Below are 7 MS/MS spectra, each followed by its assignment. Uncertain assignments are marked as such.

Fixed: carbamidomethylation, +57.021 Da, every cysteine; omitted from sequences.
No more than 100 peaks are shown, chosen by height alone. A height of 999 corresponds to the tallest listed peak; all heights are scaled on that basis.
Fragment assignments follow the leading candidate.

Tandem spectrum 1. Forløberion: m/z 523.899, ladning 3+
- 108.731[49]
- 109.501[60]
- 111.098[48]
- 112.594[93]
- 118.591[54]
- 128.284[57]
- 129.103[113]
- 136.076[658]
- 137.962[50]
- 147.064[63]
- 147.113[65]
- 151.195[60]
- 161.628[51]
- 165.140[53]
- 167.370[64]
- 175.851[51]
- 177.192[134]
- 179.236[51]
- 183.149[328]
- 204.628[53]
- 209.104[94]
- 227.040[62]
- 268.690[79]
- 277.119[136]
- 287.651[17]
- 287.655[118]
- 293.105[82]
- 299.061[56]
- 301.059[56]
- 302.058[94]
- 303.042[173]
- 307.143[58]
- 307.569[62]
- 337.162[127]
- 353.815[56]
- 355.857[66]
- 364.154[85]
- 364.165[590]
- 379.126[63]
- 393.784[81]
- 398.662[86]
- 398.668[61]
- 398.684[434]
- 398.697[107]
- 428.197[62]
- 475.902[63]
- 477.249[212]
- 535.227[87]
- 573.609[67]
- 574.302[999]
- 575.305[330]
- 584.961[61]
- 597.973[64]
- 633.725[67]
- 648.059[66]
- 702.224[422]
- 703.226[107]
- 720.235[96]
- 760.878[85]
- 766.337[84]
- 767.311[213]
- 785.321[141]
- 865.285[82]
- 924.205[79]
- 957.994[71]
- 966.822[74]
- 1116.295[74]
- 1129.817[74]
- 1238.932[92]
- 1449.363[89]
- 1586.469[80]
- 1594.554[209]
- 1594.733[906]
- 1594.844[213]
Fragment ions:
129.10 → y1-H2O
136.08 → imm Y
147.11 → y1
209.10 → b2
287.66 → y5++
307.14 → y2
337.16 → b3
364.17 → y3
428.20 → int PIGC
477.25 → y4
535.23 → b5-H3PO4
574.30 → y5
575.31 → y5 isotope
702.22 → b6-H2O
703.23 → b6-H2O isotope
720.24 → b6
785.32 → b7-H3PO4
865.29 → b7-H2O
Candidates:
1. AHQS(ph)ESYLPIGCK 90%
2. AHQSES(ph)YLPIGCK 5%
The doubt is over which residue is modified.
Elemental formula: C64H101N18O24PS
Bonds covered: 8 of 12
Protein: Breast cancer anti-estrogen resistance protein 3 (BCAR3, O75815)

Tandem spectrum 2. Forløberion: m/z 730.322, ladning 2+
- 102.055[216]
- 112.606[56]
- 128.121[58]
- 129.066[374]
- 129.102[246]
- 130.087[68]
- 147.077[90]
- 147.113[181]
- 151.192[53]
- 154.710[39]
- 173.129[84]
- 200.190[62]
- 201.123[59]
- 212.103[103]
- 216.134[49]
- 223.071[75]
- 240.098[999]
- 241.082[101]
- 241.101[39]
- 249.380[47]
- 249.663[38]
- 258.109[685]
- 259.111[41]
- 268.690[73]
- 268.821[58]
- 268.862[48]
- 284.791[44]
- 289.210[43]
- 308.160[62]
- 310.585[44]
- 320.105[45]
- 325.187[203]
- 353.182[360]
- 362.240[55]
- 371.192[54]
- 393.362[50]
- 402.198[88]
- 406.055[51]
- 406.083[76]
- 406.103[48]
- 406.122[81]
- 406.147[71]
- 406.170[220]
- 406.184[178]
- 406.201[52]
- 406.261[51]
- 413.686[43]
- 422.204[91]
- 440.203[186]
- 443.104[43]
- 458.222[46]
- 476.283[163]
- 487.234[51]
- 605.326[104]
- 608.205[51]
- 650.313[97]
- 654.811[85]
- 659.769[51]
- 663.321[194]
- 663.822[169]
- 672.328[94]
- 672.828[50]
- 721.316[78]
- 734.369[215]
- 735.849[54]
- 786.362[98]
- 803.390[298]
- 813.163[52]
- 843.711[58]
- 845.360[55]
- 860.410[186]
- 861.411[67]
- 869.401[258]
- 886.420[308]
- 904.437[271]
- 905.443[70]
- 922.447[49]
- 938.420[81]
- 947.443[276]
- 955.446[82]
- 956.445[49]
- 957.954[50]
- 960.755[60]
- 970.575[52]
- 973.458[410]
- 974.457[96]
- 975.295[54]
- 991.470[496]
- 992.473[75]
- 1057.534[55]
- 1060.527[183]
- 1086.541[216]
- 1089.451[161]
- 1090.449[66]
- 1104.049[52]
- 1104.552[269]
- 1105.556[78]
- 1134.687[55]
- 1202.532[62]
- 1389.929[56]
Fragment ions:
102.06 → a1
129.10 → y1-H2O
130.09 → y1-NH3
147.11 → y1
173.13 → int LS-CO
201.12 → int LS
216.13 → int SK
240.10 → b2-H2O
241.08 → b2-NH3
241.10 → b2-H2O isotope
258.11 → b2
259.11 → b2 isotope
353.18 → b3-H2O
362.24 → y3
371.19 → b3
402.20 → y7-H3PO4++
458.22 → b4
476.28 → y4
605.33 → y5
721.32 → p-H2O++
734.37 → y6
803.39 → y7-H3PO4
904.44 → y8-H3PO4
905.44 → y8-H3PO4 isotope
991.47 → y9-H3PO4
992.47 → y9-H3PO4 isotope
1089.45 → y9
1090.45 → y9 isotope
1104.55 → y10-H3PO4
1105.56 → y10-H3PO4 isotope
1202.53 → y10
Candidates:
1. EQLSTS(ph)EENSKK 98%
Elemental formula: C55H95N16O28P
Bonds covered: 8 of 11
Protein: Alpha-S2-casein (CSN1S2, P02663)

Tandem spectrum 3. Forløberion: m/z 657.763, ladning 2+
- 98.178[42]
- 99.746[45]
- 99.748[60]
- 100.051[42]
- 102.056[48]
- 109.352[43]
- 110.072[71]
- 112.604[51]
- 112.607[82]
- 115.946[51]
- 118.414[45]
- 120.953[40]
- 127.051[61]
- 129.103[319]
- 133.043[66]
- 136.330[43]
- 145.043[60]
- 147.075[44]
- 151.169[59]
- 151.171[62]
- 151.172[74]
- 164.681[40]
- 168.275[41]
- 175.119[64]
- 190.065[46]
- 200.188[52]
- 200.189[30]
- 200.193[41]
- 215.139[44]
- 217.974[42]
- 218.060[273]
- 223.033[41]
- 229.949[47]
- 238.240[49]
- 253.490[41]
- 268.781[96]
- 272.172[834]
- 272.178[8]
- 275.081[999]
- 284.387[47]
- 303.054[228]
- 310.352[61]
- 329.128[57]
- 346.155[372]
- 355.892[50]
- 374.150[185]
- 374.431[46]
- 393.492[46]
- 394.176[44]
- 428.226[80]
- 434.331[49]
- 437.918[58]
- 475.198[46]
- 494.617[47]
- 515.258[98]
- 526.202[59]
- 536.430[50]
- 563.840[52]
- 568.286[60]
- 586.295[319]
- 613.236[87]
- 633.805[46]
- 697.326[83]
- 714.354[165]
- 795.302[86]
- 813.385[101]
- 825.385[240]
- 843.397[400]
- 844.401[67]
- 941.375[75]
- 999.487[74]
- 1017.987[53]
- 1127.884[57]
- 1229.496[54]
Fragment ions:
102.06 → imm E
133.04 → a1
175.12 → y1
190.07 → a2
218.06 → b2
272.17 → y2
275.08 → b3
346.16 → a4
374.15 → b4
428.23 → y4-H3PO4
515.26 → y5-H3PO4
526.20 → y4
586.30 → y6-H3PO4
613.24 → y5
714.35 → y7-H3PO4
795.30 → y7-NH3
843.40 → y8-H3PO4
844.40 → y8-H3PO4 isotope
941.38 → y8
999.49 → y10-H3PO4
Candidates:
1. CGGVEQASSS(ph)PR 90%
2. CGGVEQASS(ph)SPR 5%
The doubt is over which residue is modified.
Elemental formula: C47H80N17O23PS
Bonds covered: 7 of 11
Protein: Zinc finger MYM-type protein 4 (ZMYM4, Q5VZL5)

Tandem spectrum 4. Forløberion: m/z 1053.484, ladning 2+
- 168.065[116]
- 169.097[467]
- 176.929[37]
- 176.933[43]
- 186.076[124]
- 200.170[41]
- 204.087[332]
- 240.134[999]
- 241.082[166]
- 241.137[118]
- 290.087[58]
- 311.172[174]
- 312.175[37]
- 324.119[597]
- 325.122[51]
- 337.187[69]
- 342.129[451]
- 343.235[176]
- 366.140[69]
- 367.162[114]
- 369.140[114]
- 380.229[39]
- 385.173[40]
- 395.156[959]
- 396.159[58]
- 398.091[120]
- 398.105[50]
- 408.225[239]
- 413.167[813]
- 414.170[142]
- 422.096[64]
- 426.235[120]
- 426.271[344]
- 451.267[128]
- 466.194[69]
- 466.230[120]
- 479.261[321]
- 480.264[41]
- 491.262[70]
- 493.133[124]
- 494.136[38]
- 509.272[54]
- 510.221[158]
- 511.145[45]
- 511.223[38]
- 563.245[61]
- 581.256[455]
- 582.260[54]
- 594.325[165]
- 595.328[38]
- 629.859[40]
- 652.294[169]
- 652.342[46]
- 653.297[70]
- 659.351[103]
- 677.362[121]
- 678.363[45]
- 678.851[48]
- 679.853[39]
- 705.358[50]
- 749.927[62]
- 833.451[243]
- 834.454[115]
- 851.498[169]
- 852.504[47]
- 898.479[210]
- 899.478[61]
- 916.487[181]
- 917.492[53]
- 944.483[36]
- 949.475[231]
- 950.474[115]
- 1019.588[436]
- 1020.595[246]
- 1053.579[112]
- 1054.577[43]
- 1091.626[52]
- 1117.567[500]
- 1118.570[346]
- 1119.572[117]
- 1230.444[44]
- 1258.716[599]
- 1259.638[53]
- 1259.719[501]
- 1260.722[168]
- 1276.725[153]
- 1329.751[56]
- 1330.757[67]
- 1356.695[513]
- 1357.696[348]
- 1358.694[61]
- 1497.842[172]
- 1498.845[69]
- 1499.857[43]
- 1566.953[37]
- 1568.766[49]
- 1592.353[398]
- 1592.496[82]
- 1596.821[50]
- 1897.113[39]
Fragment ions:
169.10 → int AP
240.13 → int APA
241.08 → b2-H3PO4
241.14 → int APA isotope
311.17 → int APAA
312.18 → int APAA isotope
337.19 → int PAAP
342.13 → b3-H3PO4
343.24 → y3
408.23 → int PAAPA
413.17 → b4-H3PO4
414.17 → b4-H3PO4 isotope
422.10 → b3-H2O
426.24 → int PAEK
426.27 → y4-H3PO4
466.23 → int PAPAE
479.26 → int PAAPAA
480.26 → int PAAPAA isotope
493.13 → b4-H2O
494.14 → b4-H2O isotope
510.22 → b5-H3PO4
511.15 → b4
511.22 → b5-H3PO4 isotope
581.26 → b6-H3PO4
582.26 → b6-H3PO4 isotope
594.33 → int PAPAEK
595.33 → int PAPAEK isotope
629.86 → y13-H3PO4++
652.29 → b7-H3PO4
652.34 → y5
653.30 → b7-H3PO4 isotope
678.85 → y13++
705.36 → y14-H2O++
851.50 → y8-H3PO4
852.50 → y8-H3PO4 isotope
949.48 → y8
950.47 → y8 isotope
1019.59 → y10-H3PO4
1020.60 → y10-H3PO4 isotope
1117.57 → y10
1118.57 → y10 isotope
1119.57 → y10 2nd isotope
1258.72 → y13-H3PO4
1259.64 → y12
1259.72 → y13-H3PO4 isotope
1260.72 → y13-H3PO4 2nd isotope
1329.75 → y14-H3PO4
1330.76 → y14-H3PO4 isotope
1356.70 → y13
1357.70 → y13 isotope
1358.69 → y13 2nd isotope
1497.84 → y16-H3PO4
1498.85 → y16-H3PO4 isotope
1499.86 → y16-H3PO4 2nd isotope
Candidates:
1. (ac)-S(ph)ETAPAAPAAPAPAEKT(ph)PVK 98%
Elemental formula: C86H142N22O35P2
Bonds covered: 7 of 19
Protein: Histone H1.4 (H1-4, P10412)

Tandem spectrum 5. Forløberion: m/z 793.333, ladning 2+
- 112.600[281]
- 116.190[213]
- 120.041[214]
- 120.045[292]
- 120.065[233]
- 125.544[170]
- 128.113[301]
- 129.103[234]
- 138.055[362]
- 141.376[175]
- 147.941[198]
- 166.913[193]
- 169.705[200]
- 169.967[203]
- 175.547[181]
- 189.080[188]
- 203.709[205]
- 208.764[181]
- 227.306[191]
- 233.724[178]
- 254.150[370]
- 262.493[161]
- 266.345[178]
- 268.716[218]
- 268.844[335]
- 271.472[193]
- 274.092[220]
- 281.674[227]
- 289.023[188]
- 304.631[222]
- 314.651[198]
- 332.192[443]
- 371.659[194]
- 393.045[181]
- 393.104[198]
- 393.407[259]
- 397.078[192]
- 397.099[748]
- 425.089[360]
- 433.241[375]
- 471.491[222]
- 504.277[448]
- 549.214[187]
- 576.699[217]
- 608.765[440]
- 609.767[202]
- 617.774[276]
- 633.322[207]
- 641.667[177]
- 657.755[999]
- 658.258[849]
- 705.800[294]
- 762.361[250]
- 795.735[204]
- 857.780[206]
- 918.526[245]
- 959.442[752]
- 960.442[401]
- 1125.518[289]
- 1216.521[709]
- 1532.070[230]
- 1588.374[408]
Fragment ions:
129.10 → y1-H2O
254.15 → b3-H2O
332.19 → y4
425.09 → int PCS(ph)
433.24 → y5
504.28 → y6
608.77 → y12-H3PO4++
633.32 → y7
657.76 → y12++
658.26 → y12++ isotope
762.36 → y8
959.44 → y10-H3PO4
960.44 → y10-H3PO4 isotope
1216.52 → y12-H3PO4
Candidates:
1. ASLPCS(ph)QEEATGGAK 99%
Elemental formula: C60H101N18O28PS
Bonds covered: 6 of 14
Protein: Serine/threonine-protein kinase haspin (HASPIN, Q8TF76)

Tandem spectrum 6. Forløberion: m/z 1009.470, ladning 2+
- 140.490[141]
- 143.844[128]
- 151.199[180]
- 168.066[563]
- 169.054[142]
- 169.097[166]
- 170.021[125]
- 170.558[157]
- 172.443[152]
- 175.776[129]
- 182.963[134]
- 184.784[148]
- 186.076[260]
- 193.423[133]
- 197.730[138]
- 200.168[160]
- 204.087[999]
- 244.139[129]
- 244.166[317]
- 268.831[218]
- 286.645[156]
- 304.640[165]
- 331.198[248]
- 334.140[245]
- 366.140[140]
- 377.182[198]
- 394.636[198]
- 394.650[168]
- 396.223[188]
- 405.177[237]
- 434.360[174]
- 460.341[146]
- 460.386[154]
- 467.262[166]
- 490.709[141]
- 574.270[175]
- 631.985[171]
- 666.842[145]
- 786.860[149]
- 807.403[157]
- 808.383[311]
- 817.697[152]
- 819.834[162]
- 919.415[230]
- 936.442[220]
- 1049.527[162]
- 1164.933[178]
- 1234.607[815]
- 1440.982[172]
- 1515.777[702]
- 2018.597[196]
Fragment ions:
244.17 → y2
331.20 → y3
334.14 → b3-H3PO4
396.22 → int PAIN
405.18 → b4-H3PO4
467.26 → int PAINA
808.38 → y8
919.42 → y9-NH3
936.44 → y9
1049.53 → y10
1234.61 → y12
1515.78 → y15
Candidates:
1. TYS(ph)APAINAIQGGSFESPK 45%
2. T(ph)YSAPAINAIQGGSFESPK 45%
The doubt is over which residue is modified.
Protein: Oxysterol-binding protein-related protein 3 (OSBPL3, Q9H4L5)

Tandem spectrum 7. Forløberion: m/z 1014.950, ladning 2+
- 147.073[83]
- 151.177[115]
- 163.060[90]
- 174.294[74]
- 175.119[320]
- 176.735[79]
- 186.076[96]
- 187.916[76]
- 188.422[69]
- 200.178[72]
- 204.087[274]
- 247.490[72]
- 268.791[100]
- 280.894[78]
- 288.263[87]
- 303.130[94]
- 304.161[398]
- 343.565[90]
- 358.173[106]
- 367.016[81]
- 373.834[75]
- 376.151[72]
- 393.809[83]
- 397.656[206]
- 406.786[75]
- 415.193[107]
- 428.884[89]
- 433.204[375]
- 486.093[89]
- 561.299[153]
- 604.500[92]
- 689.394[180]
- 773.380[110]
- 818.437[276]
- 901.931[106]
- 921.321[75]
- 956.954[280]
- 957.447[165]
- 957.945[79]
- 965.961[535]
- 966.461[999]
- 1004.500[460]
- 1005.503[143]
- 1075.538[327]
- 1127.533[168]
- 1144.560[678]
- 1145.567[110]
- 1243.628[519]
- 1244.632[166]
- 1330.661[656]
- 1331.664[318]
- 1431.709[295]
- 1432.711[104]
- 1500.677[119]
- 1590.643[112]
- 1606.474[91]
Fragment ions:
175.12 → y1
303.13 → int NTS
304.16 → y2
415.19 → y3-H2O
433.20 → y3
561.30 → y4
689.39 → y5
773.38 → y14-H3PO4++
818.44 → y6
901.93 → y17-H3PO4++
965.96 → p-H3PO4++
966.46 → p-H3PO4++ isotope
1004.50 → y8
1005.50 → y8 isotope
1075.54 → y9
1144.56 → y10-H3PO4
1145.57 → y10-H3PO4 isotope
1243.63 → y11-H3PO4
1244.63 → y11-H3PO4 isotope
1330.66 → y12-H3PO4
1331.66 → y12-H3PO4 isotope
1431.71 → y13-H3PO4
1432.71 → y13-H3PO4 isotope
Candidates:
1. GAAGENTSVS(ph)AGEEKKEER 99%
Elemental formula: C77H130N25O37P
Bonds covered: 8 of 18
Protein: Testis-specific Y-encoded-like protein 5 (TSPYL5, Q86VY4)

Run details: Material from Homo sapiens was analysed. The study examines how two DNA damaging agents, etoposide and hydroxyurea, change the phosphorylation of the NF-kB subunit RelA and its binding partners over time in U2OS cells. HA-tagged RelA was immunoprecipitated from cells treated for 30, 60 or 120 min or from DMSO controls, in three biological replicates, and phosphopeptides were quantified label-free. Anti-HA immunoprecipitation of HA-RelA from U2OS lysates, trypsin digestion, TiO2 phosphopeptide enrichment; nanoLC C18 80 min gradient on Q Exactive HF, DDA top 10; Progenesis QI label-free, MASCOT/Proteome Discoverer search. Experimental condition: strain: U2OS expressing HA-RelA; material: HA-RelA immunoprecipitate from cell lysate; genotype: stable HA-RelA expression; extract: TiO2 phosphopeptide enrichment; medium: DMEM with 10% fetal bovine serum. Protease for the digest: trypsin. Note that the data were acquired on Q Exactive HF with CID fragmentation.